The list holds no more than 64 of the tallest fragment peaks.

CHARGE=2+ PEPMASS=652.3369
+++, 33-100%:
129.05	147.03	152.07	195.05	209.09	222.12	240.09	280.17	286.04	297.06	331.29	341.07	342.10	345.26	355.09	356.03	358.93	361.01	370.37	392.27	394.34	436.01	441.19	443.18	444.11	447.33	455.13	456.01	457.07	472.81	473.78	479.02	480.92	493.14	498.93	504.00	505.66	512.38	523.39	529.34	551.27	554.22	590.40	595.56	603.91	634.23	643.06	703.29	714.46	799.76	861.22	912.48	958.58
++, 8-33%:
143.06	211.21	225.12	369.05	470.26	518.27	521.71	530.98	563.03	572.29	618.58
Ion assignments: y1 (147.03) | y4 (443.18) | y7 (714.46) | y9 (912.48) | b2 (211.21) | b3 (392.27) | b5 (590.40) | b9 (958.58)
Sequence: LPT(ph)PTASLPAQK
Estimated probability: 0.98
Chemical formula: C55H95N14O20P
Explained intensity: 15%
Bonds covered: 6 of 11
Protein's organism: Mus musculus
Measured neutral mass: 1302.659 Da
Order not fixed by the main ion series: L1-P2, P4-T5, A6-L8, A10-Q11

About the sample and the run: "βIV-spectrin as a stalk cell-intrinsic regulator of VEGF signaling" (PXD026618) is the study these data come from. The sample was obtained from Mus musculus. Conditions of this sample: material: endothelial cells; extract: phosphopeptide enrichment, Fe-NTA. Spectrometer: Orbitrap Fusion Lumos. Fragment masses are of low resolution, good to about 0.5 m/z.